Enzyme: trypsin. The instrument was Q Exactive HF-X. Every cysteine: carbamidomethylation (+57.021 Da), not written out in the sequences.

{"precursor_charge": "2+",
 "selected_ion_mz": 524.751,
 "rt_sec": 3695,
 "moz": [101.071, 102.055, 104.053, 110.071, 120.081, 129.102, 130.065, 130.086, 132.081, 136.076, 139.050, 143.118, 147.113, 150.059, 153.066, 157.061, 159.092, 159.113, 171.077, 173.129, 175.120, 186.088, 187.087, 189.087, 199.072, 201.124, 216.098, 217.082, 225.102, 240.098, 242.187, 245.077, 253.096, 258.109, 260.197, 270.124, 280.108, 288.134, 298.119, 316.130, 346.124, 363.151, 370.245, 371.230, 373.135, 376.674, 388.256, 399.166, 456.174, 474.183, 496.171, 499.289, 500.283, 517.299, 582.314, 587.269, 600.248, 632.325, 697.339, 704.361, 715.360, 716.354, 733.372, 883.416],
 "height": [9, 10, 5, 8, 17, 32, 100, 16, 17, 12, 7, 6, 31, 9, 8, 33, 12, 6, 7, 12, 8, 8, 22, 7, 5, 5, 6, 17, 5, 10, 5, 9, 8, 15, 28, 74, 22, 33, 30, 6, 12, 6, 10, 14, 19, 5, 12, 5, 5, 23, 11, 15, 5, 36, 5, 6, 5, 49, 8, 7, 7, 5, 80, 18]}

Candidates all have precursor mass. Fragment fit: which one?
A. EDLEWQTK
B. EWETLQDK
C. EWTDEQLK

C: EWTDEQLK. b and y ions matched in the spectrum: 2 for A, 3 for B and 7 for C.

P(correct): 99%
Interpreted peaks: 733.372: y6, 632.325: y5, 517.299: y4, 288.134: a2, 129.102: y1-H2O, 147.113: y1, 298.119: b2-H2O, 260.197: y2, 474.183: internal TDEQ, 373.135: internal DEQ, 130.086: y1-NH3, 499.289: y4-H2O, 371.230: y3-NH3, 346.124: internal TDE, 388.256: y3, 159.092: Imm-W, 102.055: a1, 370.245: y3-H2O, 101.071: Imm-Q, 715.360: y6-H2O, 316.130: b2, 716.354: y6-NH3, 242.187: y2-H2O, 399.166: b3-H2O